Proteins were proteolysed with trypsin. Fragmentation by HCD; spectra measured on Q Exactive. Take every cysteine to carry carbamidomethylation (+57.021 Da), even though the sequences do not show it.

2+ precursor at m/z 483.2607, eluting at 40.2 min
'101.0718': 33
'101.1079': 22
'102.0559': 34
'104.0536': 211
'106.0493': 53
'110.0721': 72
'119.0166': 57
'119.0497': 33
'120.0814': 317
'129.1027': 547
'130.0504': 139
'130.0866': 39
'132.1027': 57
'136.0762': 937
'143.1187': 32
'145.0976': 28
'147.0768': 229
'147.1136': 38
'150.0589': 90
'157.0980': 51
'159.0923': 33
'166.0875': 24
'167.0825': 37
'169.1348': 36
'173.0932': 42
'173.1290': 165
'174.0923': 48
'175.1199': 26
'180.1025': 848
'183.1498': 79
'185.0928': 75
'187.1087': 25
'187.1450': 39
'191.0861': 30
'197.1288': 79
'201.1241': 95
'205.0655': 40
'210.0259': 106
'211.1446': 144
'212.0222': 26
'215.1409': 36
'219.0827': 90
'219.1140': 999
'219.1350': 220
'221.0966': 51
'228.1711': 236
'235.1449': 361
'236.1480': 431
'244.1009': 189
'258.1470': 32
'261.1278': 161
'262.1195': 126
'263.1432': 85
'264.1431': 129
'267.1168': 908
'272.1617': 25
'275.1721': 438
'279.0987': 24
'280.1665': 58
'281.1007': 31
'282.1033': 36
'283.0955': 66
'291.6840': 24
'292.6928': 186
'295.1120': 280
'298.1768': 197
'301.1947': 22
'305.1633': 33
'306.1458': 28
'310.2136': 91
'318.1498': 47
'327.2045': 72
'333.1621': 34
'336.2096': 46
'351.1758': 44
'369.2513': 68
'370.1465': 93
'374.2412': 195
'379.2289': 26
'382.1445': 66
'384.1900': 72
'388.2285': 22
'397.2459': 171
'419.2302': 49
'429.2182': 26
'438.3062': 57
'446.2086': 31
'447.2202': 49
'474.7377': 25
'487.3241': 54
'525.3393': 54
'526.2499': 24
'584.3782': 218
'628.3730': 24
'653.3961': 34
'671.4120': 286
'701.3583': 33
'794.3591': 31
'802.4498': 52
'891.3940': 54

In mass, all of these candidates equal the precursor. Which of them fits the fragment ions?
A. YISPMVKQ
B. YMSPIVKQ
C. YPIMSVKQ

The answer is B, YMSPIVKQ.

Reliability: 0.99
Annotation:
imm(Q)	101.07
imm(K)	101.11
imm(M)	104.05
y1-NH3	130.05
imm(Y)	136.08
y1	147.08
y2-NH3	258.15
a2	267.12
y2	275.17
internal SPI-H2O	280.17
y5²⁺	292.69
b2	295.11
internal SPI	298.18
internal PIV	310.21
y6-H2O²⁺	327.20
y6²⁺	336.21
y3	374.24
b3	382.14
internal SPIV	397.25
internal MSPI	429.22
internal PIVK	438.31
y4	487.32
y5	584.38
y6-H2O	653.40
y6	671.41
y7	802.45